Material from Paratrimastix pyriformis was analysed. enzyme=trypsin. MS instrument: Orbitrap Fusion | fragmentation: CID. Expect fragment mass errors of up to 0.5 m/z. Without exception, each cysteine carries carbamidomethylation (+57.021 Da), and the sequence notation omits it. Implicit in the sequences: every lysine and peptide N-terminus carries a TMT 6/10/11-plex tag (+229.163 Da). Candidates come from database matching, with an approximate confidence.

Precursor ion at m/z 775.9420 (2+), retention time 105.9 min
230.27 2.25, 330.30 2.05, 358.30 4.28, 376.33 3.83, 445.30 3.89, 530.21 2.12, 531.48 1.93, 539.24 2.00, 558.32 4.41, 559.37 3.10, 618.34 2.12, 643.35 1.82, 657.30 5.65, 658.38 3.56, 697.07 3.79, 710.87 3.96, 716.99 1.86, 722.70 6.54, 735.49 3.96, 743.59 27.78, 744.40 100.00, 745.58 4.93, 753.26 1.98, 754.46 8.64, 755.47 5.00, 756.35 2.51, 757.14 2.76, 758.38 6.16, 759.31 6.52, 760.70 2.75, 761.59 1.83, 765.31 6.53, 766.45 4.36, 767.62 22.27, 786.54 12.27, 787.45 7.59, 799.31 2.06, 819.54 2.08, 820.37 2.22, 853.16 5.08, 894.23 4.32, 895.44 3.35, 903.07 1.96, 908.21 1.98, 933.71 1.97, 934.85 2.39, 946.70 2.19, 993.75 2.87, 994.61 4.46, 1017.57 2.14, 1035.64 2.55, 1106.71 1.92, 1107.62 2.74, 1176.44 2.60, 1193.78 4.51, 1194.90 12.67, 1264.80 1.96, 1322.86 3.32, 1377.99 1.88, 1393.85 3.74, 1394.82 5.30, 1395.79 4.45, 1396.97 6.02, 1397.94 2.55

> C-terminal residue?
Arginine, i.e. R.

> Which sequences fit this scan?
  QSLVEFTTQIR, 0.99

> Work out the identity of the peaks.
786.54: b5
787.45: b5 13C
765.31: y6
657.30: b4
1193.78: y10
558.32: b3
358.30: b1
445.30: b2
1107.62: a8
1017.57: b7-NH3
530.21: a3
618.34: y5
330.30: a1

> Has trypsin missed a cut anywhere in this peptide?
Count: 0.

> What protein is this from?
Uncharacterized protein (PAPYR_129, A0ABQ8V1F9), residues 376 to 386.

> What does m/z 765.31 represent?
m/z 765.31 is due to y6, that is, the last 6 residues (FTTQIR), charge 1+.